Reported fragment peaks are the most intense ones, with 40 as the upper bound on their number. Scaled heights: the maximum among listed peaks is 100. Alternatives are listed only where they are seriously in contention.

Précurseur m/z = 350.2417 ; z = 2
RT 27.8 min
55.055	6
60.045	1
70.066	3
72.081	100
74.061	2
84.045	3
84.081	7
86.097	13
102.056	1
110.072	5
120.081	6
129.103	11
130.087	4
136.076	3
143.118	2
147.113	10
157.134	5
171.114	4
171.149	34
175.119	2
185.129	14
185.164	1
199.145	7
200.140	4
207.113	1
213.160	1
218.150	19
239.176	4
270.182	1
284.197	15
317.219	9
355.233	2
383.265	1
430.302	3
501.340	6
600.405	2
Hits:
1. VVALVAK	99%
Mods: none | Elemental formula: C33H62N8O8 | Calculated monoisotopic mass: 698.4691 Da | Share of listed intensity explained: 88% | Bond coverage: 6 of 6 | Order taken from the database: none
Identified fragments: {"y1": 147.11, "y2": 218.15, "y3": 317.22, "y4": 430.30, "y5": 501.34, "y6": 600.41, "b2": 199.15, "b3": 270.18, "b4": 383.27, "y1-H2O": 129.10, "y1-NH3": 130.09, "y2-H2O": 200.14, "a2": 171.15, "int(VA-CO)": 143.12, "int(AL-CO)": 157.13, "int(VA)": 171.11, "int(AL)": 185.13, "int(LV-CO)": 185.16, "int(LV)": 213.16, "int(VAL)": 284.20, "int(ALVA)": 355.23, "immonium V": 72.08, "immonium K-NH3": 84.08, "immonium L/I": 86.10}

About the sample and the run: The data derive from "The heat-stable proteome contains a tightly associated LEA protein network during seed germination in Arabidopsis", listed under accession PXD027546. organism=Arabidopsis thaliana. Sample details: strain: Col-0; genotype: wild type; extract: heat-stable protein fraction. Peptides were generated by digestion with trypsin. Spectra from Q Exactive HF, fragmentation method HCD.